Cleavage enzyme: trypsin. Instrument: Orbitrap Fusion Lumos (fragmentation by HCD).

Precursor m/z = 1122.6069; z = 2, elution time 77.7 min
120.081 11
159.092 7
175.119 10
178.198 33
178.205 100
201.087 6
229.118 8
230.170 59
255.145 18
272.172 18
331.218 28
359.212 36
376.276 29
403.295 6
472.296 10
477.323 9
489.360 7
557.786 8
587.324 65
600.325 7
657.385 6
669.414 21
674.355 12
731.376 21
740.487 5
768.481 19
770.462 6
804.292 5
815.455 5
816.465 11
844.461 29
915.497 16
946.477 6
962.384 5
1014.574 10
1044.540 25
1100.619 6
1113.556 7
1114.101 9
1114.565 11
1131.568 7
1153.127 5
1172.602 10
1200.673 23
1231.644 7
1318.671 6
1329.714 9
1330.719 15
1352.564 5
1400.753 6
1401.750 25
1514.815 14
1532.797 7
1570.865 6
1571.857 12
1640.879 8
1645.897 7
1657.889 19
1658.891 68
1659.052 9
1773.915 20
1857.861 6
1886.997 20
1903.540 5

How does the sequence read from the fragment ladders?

The precursor at m/z 1122.6069, charge 2+, has a neutral mass of 2243.199 Da.

In the y series, reading runs from the C-terminus and begins at water plus a proton (19.018):
y1 175.119: +156.101 = R
y2 272.172: +97.053 = P
y ion 600.325: +328.153 = a gap that this step does not resolve
y ion 1014.574: +414.249 = a gap that this step does not resolve
y ion 1200.673: +186.099 = possibly W, or S + V (order not shown)
y ion 1329.714: +129.041 = E
y ion 1400.753: +71.039 = A
y ion 1570.865: +170.112 = possibly A + V, or G + L/I (order not shown)
y ion 1657.889: +87.024 = S
MH+ minus the last y ion: 586.32 = a gap that this step does not resolve

b ladder from the N-terminus, baseline proton = 1.007:
b1 359.212: +358.205 = E with the terminal +229.16
b2 472.296: +113.084 = L/I
b3 587.324: +115.028 = D
b4 674.355: +87.031 = S
b5 731.376: +57.021 = G
b6 844.461: +113.085 = L/I
b7 915.497: +71.036 = A
b8 1044.540: +129.043 = E
b9 1131.568: +87.028 = S

b 1131.568 plus y 1014.574 differs from the neutral mass plus two protons by 99.07 = V

What the steps support is [+229.1629]-ELDSGLAESV{414.249}{328.153}PR; they leave the rest open. Each L may be isoleucine.

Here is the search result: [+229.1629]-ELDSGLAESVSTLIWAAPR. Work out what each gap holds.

Gap 414.249 -> STLI (414.248)
Gap 328.153 -> WAA (328.154)
Its calculated mass is 2243.200 Da, and the precursor gives 2243.199.

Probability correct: 99%
Annotated peaks:
| m/z | ion |
|---|---|
| 175.12 | y1 |
| 272.17 | y2 |
| 600.33 | y5 |
| 1014.57 | y9 |
| 1200.67 | y11 |
| 1329.71 | y12 |
| 1400.75 | y13 |
| 1570.87 | y15 |
| 1657.89 | y16 |
| 359.21 | b1 |
| 472.30 | b2 |
| 587.32 | b3 |
| 674.36 | b4 |
| 731.38 | b5 |
| 844.46 | b6 |
| 915.50 | b7 |
| 1044.54 | b8 |
| 1131.57 | b9 |
| 255.15 | y2-NH3 |
| 1113.56 | b9-H2O |
| 331.22 | a1 |
| 816.47 | a6 |
| 1114.10 | prec-NH3²⁺ |
| 159.09 | immonium W |
| 230.17 | whole tag |